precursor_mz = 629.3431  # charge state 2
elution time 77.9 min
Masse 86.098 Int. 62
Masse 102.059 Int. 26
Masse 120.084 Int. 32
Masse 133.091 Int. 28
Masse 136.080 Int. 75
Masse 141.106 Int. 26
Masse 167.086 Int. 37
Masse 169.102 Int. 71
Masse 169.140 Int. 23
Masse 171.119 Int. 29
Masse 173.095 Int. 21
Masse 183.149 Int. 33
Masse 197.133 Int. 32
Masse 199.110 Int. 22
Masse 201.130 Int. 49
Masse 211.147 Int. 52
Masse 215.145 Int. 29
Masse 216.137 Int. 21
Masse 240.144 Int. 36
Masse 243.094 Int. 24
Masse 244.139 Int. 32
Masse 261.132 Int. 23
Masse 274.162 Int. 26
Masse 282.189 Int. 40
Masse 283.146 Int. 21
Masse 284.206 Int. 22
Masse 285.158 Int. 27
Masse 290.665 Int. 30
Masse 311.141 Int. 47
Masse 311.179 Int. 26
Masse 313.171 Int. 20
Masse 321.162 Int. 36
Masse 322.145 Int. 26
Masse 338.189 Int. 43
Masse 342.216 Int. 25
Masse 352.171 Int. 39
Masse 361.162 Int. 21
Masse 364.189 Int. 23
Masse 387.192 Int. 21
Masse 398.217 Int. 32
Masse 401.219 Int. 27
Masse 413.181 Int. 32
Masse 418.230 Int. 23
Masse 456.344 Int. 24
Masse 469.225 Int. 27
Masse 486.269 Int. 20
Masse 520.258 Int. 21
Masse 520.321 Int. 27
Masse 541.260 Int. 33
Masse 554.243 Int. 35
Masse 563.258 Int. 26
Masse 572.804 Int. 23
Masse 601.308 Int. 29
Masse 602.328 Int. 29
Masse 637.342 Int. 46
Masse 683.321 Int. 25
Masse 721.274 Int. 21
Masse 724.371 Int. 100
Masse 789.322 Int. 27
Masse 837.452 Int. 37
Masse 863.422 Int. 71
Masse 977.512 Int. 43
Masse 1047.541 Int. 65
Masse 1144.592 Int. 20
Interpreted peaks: 338.19 (y(2)+ +YR), 863.42 (y(6)+), 1047.54 (y(8)+ +AI), 1144.59 (y(9)+ +P), 572.80 (y(9)++), 211.15 (b(2)+ +IP), 282.19 (b(3)+ +A), 321.16 (y(2)-NH3+), 683.32 (y(5)-NH3+), 183.15 (a(2)+), 364.19 (int. IYS), 86.10 (L/I immonium), 120.08 (F immonium), 136.08 (Y immonium)
Peptide call: IPAIYSQFYR (0.99)
PTMs: none | Elemental formula: C61H88N14O15 | Monoisotopic mass: 1256.6554 Da | Backbone bonds with an ion: 5 of 9 | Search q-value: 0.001

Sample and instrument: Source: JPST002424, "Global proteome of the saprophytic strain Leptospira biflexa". The study catalogues the global proteome of the saprophytic spirochete Leptospira biflexa serovar Patoc strain Patoc 1 (Paris). It compares the proteome with that of pathogenic Leptospira interrogans by orthology analysis. The runs are gel sections of SDS-PAGE lanes of L. biflexa protein samples. Experimental condition: organism: Leptospira biflexa; strain: serovar Patoc strain Patoc 1 (Paris); fraction: gel section 9. Protease for the digest: trypsin. Mass spectrometer used: Q Exactive.